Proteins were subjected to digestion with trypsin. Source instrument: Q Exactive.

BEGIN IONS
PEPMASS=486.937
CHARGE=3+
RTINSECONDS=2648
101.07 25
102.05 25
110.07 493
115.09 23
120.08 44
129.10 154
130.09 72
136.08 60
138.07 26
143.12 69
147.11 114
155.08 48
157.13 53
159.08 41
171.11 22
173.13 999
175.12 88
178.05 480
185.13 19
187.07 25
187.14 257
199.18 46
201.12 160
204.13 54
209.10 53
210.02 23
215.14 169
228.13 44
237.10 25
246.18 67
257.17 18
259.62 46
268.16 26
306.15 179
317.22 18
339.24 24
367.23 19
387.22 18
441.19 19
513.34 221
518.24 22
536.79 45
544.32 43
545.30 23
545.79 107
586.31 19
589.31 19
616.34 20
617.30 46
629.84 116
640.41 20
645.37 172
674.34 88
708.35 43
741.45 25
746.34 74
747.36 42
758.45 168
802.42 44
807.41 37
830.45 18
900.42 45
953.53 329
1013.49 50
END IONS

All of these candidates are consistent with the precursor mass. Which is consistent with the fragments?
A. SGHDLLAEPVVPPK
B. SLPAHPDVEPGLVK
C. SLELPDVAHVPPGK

B, SLPAHPDVEPGLVK. Series b and y, matched ions: 2 for A, 9 for B and 4 for C.

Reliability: 0.99
Peak annotations:
ion	m/z
y1	147.11
y2	246.18
y5	513.34
y5²⁺	257.17
y7	741.45
y9	953.53
y10²⁺	545.79
y12²⁺	629.84
b2	201.12
y1-H2O	129.10
y1-NH3	130.09
y10-H2O²⁺	536.79
a2	173.13
int(GL-CO)	143.12
int(PG)	155.08
int(GL)	171.11
int(AH)	209.10
int(PGL)	268.16
int(PAH)	306.15
int(PGLV)	367.23
int(PDVE)	441.19
int(PAHPD)	518.24
int(PAHPDV)	617.30
immonium E	102.05
immonium H	110.07